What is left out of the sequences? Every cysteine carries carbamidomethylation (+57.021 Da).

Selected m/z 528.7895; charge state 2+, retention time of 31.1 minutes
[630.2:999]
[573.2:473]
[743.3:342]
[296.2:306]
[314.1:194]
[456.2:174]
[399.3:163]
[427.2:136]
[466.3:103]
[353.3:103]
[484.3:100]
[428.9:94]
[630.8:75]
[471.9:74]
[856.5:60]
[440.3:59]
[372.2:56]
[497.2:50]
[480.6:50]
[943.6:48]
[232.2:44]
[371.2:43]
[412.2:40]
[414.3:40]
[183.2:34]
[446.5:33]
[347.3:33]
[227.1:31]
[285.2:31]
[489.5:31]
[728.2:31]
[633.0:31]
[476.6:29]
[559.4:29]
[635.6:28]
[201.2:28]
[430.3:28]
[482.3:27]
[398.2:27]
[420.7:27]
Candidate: ISIIGPEN(+0.98)GR
Reliability: 98%
Theoretical neutral mass: 1055.5611 Da | Mass error: +3.1 ppm | Share of listed intensity explained: 78% | From protein: General secretion pathway protein D (gspD, Q1D9E0)
Matched peaks:
* 630.2 = y6
* 573.2 = y5
* 743.3 = y7
* 296.2 = b3-H2O
* 314.1 = b3
* 456.2 = a5
* 399.3 = a4
* 427.2 = b4
* 466.3 = b5-H2O
* 484.3 = b5
* 428.9 = y8++
* 856.5 = y8
* 372.2 = y7++
* 232.2 = y2
* 183.2 = b2-H2O
* 347.3 = y3
* 201.2 = b2

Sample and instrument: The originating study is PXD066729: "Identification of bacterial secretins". Experimental condition: organism: Myxococcus xanthus; strain: DK1622; material: cell envelope. Enzymatic digestion was performed using trypsin. Peptides were fragmented with CID and the spectra were recorded on LTQ Orbitrap Elite. Fragment tolerance: 0.5 m/z.